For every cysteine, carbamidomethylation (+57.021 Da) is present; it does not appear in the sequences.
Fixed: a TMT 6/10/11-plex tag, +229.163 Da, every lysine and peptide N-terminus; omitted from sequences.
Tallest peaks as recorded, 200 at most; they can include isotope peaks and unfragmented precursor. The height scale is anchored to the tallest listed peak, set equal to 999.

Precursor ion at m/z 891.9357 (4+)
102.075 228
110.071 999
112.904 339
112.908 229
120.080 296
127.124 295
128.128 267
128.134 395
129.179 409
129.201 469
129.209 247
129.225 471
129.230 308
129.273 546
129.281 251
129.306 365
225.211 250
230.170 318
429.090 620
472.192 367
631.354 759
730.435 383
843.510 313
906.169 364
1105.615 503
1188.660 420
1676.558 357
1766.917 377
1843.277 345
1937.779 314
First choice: M[Oxidation]YPIDFEKDDDSNFHMDFIVAASNLR
Assignment confidence: 0.50
Other contenders: MYPIDFEKDDDSNFHM[Oxidation]DFIVAASNLR, probability 0.05; another sequence or form, probability 0.45
The site of the modification is ambiguous.
Measured neutral mass: 3563.714 Da
Ion assignments, taking the likeliest candidate: imm(H) (110.071), imm(F) (120.080), tag reporter (127.124), tag reporter (128.128), tag reporter (128.134), cleaved tag (230.170), y6 (631.354), y7 (730.435), y8 (843.510), y10 (1105.615)

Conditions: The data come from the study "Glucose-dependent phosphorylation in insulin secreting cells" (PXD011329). organism=Rattus norvegicus. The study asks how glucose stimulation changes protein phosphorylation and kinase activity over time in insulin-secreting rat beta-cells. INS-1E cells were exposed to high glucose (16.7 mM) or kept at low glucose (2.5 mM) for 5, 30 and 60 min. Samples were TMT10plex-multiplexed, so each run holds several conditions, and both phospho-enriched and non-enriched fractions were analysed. Experimental condition: strain: INS-1E; material: cell lysate; medium: Krebs-Ringer bicarbonate HEPES buffer; multiplexed conditions: high glucose 16.7 mM and low glucose 2.5 mM at 5, 30 and 60 min. Protease for the digest: trypsin. Data were collected on LTQ Orbitrap Elite.